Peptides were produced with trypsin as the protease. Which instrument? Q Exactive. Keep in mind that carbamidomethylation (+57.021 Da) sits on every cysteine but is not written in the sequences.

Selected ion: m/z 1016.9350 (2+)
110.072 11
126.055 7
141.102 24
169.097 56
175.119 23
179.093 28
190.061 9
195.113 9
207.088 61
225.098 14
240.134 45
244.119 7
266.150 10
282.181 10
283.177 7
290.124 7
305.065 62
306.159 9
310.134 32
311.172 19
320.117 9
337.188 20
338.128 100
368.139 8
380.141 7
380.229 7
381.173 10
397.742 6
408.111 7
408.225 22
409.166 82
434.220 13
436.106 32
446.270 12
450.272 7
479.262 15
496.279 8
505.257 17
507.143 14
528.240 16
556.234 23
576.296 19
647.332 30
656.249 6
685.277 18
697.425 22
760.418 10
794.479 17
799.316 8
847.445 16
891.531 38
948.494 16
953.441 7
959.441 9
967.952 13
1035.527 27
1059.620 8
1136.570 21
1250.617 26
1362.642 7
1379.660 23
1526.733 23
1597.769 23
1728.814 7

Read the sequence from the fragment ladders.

With a charge of 2+, the precursor at m/z 1016.9350 amounts to 2031.855 Da as a neutral molecule.

y ladder (C-terminus first), start = water + proton (19.018):
y1 175.119: +156.101 = R
y2 306.159: +131.040 = M
y3 434.220: +128.061 = Q
y4 505.257: +71.037 = A
y5 576.296: +71.039 = A
y6 647.332: +71.036 = A
y7 760.418: +113.086 = L/I
y8 847.445: +87.027 = S
y9 948.494: +101.049 = T
y10 1035.527: +87.033 = S
y11 1136.570: +101.043 = T
y12 1250.617: +114.047 = N
y13 1379.660: +129.043 = E
y14 1526.733: +147.073 = F
y15 1597.769: +71.036 = A
y16 1728.814: +131.045 = M
Mass difference, last y ion to MH+: 304.05 = a gap, left open

b ladder as read from the N-terminus, with a proton (1.007) as the base:
b(n) 305.065: +304.058 = a gap, left open
b(n) 436.106: +131.041 = M
b(n) 507.143: +71.037 = A

Together the steps give (304.058 Da)MAFENTSTSLAAAQMR, with each open stretch written as its mass. Read L as L or I.

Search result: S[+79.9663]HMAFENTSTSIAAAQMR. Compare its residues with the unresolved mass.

Gap 304.058 -> S[+79.9663]H (304.057)
Whole peptide: calculated 2031.854 Da, measured 2031.855.

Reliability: very strong, 99%
Peak annotations: imm(H) 110.072; y1 175.119; b2-H3PO4 207.088; b2 305.065; y2 306.159; b3-H3PO4 338.128; a3 408.111; b4-H3PO4 409.166; y3 434.220; b3 436.106; y4 505.257; b4 507.143; b5-H3PO4 556.234; y5 576.296; y6 647.332; b6-H3PO4 685.277; y7 760.418; b7-H3PO4 799.316; y8 847.445; y9 948.494; precursor-H3PO4 2+ 967.952; y10 1035.527; y11 1136.570; y12 1250.617; y13-NH3 1362.642; y13 1379.660; y14 1526.733; y15 1597.769; y16 1728.814